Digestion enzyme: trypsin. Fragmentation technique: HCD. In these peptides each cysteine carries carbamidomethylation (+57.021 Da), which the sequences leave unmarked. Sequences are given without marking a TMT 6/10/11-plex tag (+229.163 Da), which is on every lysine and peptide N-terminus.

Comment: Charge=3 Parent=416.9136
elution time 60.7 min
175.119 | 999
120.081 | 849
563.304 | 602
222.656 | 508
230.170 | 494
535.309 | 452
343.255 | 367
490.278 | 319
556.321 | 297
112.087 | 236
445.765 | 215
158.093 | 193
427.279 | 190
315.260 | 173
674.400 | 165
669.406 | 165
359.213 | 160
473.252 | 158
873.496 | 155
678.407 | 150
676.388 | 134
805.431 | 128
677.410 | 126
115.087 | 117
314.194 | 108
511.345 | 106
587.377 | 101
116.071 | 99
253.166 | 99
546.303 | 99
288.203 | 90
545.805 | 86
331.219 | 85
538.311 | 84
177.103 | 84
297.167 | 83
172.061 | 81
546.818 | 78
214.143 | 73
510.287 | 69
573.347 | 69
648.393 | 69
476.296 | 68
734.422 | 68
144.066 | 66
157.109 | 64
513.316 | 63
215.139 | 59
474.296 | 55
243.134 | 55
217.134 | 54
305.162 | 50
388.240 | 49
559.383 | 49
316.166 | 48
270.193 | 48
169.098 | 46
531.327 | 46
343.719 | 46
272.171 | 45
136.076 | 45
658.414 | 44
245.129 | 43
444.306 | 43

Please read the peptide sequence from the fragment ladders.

The precursor's neutral mass is 1247.719 Da, given m/z 416.9136 and charge 3+.

Starting from water plus a proton (19.018), the y series reads from the C-terminus:
y1 175.119: +156.101 = R
y2 331.219: +156.100 = R
y3 444.306: +113.087 = L/I
y4 573.347: +129.041 = E
Delta (MH+ - last y): 675.38 = a stretch of undetermined residues

b series, N-terminal end first, starting from the mass of a proton (1.007):
b1 359.213: +358.206 = E with the terminal +229.16
b3 563.304: +204.091 = tentatively F + G, order unknown
b4 676.388: +113.084 = L/I
b5 805.431: +129.043 = E
Final b -> MH+ less water: 425.28 = a stretch of undetermined residues

Partial sequence: E[204.091 Da]LELRR. Leu and Ile weigh the same, so both are written L.

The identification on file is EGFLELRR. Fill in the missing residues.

204.091 Da is GF, whose residues add up to 204.090.
Whole peptide: calculated 1247.719 Da, measured 1247.719.

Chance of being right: 99%
Peak assignments: [(112.087, "R-NH3 immonium"), (120.081, "F immonium"), (157.109, "y1-H2O"), (158.093, "y1-NH3"), (175.119, "y1"), (214.143, "y3-NH3++"), (215.139, "internal LE-CO"), (222.656, "y3++"), (230.170, "intact tag"), (243.134, "internal LE"), (270.193, "internal LR"), (314.194, "y2-NH3"), (331.219, "y2"), (343.719, "y5++"), (359.213, "b1"), (388.240, "a2"), (427.279, "y3-NH3"), (444.306, "y3"), (445.765, "y7++"), (535.309, "a3"), (556.321, "y4-NH3"), (563.304, "b3"), (573.347, "y4"), (648.393, "a4"), (669.406, "y5-NH3"), (676.388, "b4"), (805.431, "b5"), (873.496, "y7-NH3")]